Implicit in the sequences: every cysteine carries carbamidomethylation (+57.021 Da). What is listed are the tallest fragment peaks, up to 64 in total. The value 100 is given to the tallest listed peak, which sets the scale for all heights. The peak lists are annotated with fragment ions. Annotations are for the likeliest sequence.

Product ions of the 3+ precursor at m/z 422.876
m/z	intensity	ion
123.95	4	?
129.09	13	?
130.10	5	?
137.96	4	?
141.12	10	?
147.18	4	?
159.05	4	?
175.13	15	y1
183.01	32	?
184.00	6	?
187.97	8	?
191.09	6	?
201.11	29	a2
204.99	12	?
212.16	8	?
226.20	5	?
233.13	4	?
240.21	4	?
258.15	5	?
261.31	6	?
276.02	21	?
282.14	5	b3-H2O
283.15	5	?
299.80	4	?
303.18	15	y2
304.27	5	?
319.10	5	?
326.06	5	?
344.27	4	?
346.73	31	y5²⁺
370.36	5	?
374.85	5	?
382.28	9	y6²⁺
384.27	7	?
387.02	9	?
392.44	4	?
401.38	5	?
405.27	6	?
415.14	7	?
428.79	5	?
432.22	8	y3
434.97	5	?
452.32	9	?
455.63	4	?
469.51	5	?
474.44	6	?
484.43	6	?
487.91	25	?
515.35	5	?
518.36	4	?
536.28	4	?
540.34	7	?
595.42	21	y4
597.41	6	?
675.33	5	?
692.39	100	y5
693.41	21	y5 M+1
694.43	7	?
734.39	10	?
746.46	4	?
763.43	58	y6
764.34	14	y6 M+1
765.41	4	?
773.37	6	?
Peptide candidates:
- EVAGM[+15.9949]APYEKR [0.98]
Modifications: oxidation on M5
Formula: C54H87N15O18S
Bond coverage: 6 of 10
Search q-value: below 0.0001
Residues whose order the peaks leave open: E1-M5

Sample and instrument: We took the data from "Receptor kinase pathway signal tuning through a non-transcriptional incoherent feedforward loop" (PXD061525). Biological source: Arabidopsis thaliana. Protease used: trypsin. Instrument = Orbitrap Fusion. The fragment scans are low resolution (about ±0.5 m/z).